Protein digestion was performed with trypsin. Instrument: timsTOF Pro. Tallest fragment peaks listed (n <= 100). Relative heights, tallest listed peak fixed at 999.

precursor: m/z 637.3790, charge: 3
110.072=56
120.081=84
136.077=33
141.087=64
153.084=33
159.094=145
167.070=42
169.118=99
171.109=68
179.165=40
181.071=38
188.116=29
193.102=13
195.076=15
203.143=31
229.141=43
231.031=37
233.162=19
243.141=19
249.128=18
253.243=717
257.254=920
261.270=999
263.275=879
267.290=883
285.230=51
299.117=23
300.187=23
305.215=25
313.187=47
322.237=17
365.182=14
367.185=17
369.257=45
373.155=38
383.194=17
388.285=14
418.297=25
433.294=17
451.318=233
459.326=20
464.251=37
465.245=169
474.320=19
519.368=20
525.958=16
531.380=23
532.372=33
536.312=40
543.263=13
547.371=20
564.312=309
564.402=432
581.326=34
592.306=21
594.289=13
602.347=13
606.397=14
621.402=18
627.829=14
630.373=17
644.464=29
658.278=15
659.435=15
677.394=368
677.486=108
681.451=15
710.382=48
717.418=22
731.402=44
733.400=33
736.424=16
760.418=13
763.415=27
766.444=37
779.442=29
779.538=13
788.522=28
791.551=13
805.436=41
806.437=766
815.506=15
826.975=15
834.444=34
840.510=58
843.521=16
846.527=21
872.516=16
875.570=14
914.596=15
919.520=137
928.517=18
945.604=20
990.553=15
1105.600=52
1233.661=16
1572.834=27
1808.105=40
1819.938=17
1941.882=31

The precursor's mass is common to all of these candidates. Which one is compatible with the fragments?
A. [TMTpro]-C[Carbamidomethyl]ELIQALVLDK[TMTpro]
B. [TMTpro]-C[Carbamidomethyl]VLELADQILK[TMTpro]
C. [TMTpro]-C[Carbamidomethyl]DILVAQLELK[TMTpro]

Best fit: B

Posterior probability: 99%
Annotated peaks: 305.22 [tag ion], 451.32 [y1], 465.25 [b1], 536.31 [a2], 547.37 [y2-NH3], 564.31 [b2], 564.40 [y2], 677.39 [b3], 677.49 [y3], 788.52 [y4-NH3], 806.44 [b4], 919.52 [b5], 990.55 [b6]